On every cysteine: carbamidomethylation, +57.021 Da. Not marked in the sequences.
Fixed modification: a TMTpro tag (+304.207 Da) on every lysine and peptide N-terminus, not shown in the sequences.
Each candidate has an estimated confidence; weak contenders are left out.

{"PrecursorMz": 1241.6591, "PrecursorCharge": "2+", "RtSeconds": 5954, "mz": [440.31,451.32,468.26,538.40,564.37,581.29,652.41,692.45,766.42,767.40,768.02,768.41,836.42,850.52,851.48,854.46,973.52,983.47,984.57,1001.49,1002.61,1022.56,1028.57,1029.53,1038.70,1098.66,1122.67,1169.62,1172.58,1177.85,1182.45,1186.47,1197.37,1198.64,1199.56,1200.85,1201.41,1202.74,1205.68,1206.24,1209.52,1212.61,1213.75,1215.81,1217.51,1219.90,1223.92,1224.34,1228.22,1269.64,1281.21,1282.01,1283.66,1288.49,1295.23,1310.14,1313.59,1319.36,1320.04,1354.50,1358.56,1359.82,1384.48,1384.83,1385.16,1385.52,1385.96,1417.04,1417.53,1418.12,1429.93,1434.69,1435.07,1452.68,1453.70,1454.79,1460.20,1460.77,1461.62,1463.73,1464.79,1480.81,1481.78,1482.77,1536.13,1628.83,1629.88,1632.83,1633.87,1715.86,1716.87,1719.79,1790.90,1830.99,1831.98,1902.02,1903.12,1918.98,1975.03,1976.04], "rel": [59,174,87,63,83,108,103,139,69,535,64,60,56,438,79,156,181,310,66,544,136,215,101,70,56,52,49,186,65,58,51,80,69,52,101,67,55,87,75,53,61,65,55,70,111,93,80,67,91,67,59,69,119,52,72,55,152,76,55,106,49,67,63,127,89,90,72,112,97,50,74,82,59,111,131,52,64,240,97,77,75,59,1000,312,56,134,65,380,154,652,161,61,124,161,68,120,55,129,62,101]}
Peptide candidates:
- YLADSFPTNFGDSAGALK (99%)
Formula: C101[13C]14H174N22[15N]4O34
Calculated monoisotopic mass: 2481.3037 Da
Precursor mass error: -0.0 ppm
Cleavages seen: 15 of 17
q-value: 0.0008
Residues the ladder does not order: G11-D12, G15-A16
Interpreted peaks: 1481.78 = y12, 1715.86 = y14, 1001.49 = b6, 767.40 = b4, 850.52 = y6, 1632.83 = b12, 1482.77 = y12 13C, 983.47 = b6-H2O, 1460.77 = b10, 1022.56 = y8, 1169.62 = y9, 973.52 = a6, 451.32 = y1, 1716.87 = y14 13C, 1830.99 = y15, 854.46 = b5, 1633.87 = b12 13C, 1313.59 = b9, 692.45 = y4, 1002.61 = b6 13C, 1628.83 = y13, 1918.98 = b16, 1384.83 = y11, 1790.90 = b14, 1902.02 = y16, 1283.66 = y10, 581.29 = b2, 652.41 = b3, 1199.56 = b8, 1461.62 = b10 13C, 468.26 = b1, 564.37 = y2, 851.48 = y6 13C, 1463.73 = y12-H2O, 1831.98 = y15 13C, 984.57 = b6-H2O 13C, 1629.88 = y13 13C, 1719.79 = b13, 440.31 = a1, 836.42 = b5-H2O, 1903.12 = y16 13C, 1098.66 = b7

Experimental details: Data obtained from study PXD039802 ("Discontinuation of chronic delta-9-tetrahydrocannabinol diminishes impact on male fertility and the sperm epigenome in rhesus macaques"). This one is from Macaca mulatta. Sample conditions: run type: fraction series; material: seminal fluid; mixed conditions: pre-THC, moderate THC, heavy THC and post-discontinuation samples plus pooled reference. The proteins were cleaved with trypsin. Spectrometer: Orbitrap Fusion. Fragment tolerance: 0.5 m/z.